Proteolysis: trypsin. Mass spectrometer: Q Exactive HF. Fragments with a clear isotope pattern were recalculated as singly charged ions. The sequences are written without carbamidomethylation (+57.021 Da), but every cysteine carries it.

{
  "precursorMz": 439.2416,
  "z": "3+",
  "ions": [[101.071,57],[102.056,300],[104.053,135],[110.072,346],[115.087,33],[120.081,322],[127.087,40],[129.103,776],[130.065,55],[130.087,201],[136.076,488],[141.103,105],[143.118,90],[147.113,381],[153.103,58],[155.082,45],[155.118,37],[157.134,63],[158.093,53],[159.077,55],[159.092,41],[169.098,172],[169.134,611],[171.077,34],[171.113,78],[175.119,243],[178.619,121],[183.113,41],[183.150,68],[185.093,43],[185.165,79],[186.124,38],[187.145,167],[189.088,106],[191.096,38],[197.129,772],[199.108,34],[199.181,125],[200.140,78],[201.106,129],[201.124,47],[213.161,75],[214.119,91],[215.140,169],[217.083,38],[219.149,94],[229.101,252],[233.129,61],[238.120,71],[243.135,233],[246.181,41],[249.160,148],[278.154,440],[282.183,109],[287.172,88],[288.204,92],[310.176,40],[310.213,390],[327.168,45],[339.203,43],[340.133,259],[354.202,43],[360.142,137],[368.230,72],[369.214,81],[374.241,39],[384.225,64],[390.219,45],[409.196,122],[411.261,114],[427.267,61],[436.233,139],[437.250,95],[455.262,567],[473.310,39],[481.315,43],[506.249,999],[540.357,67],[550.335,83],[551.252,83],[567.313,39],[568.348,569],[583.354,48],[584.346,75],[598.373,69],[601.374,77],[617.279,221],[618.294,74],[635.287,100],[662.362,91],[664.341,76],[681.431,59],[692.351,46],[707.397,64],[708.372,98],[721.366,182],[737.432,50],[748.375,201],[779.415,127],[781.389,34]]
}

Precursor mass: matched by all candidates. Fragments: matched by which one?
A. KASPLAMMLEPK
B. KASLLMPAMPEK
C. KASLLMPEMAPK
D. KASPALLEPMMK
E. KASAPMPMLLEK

The answer is KASPALLEPMMK, option D. The counts of b and y ions that match are 7 for A, 3 for B, 3 for C, 12 for D and 4 for E.

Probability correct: 99%
What each peak is: 147.11 [y1 +K] | 278.15 [y2 +M] | 409.20 [y3 +M] | 506.25 [y4 +P] | 635.29 [y5 +E] | 748.38 [y6 +L] | 200.14 [b2 +KA] | 287.17 [b3 +S] | 384.23 [b4 +P] | 455.26 [b5 +A] | 568.35 [b6 +L] | 681.43 [b7 +L] | 129.10 [y1-18] | 130.09 [y1-17] | 617.28 [y5-18] | 183.11 [b2-17] | 437.25 [b5-18] | 550.34 [b6-18] | 427.27 [a5] | 282.18 [int PAL] | 327.17 [int ASPA] | 360.14 [int PMM] | 369.21 [int SPAL] | 102.06 [immonium E] | 104.05 [immonium M]